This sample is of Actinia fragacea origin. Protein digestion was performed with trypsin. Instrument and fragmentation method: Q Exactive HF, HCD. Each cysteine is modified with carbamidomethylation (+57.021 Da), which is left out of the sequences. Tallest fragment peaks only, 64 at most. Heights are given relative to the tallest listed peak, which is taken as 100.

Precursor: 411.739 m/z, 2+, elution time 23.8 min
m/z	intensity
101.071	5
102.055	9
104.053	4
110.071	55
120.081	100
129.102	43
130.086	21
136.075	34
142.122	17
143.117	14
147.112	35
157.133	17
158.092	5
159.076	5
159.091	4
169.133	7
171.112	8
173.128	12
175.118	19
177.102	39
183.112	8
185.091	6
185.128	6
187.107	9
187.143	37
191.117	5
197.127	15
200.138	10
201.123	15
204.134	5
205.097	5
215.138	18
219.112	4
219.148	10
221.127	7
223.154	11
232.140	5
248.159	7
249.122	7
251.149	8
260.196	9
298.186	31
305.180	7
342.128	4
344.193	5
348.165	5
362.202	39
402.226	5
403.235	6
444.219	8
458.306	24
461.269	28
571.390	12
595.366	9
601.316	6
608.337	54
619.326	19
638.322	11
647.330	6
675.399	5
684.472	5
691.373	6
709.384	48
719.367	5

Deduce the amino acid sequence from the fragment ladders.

The 2+ precursor ion, m/z 411.739, has neutral mass 821.463 Da.

y ions, from the C-terminus, starting at water plus a proton (19.018):
y1 147.112: +128.094 = K
y2 248.159: +101.047 = T
y3 305.180: +57.021 = G
y 608.337: +303.157 = a gap, perhaps F + R
y 709.384: +101.047 = T
How far from the last y ion to MH+? 113.09 = L/I

The b series goes from the N-terminus, and its starting value is a proton (1.007):
b2 215.138: +214.131 = a gap, perhaps L/I + T
b3 362.202: +147.064 = F
b4 461.269: +99.067 = V

Joining the ladders at b 461.269 and y 305.180: 57.03 = G

ITFVGGTK is the matched peptide, and its calculated mass is 821.465 Da. The steps do not tell L from I, so the letters chosen there are not shown by the ladders.

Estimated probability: 0.99
Interpreted peaks:
imm(F)	120.081
y1-H2O	129.102
y1-NH3	130.086
y1	147.112
internal GT	159.076
a2	187.143
b2-H2O	197.127
b2	215.138
internal TF-CO	221.127
y2	248.159
internal TF	249.122
y3	305.180
b3-H2O	344.193
b3	362.202
b4	461.269
y6	608.337
y7-H2O	691.373
y7	709.384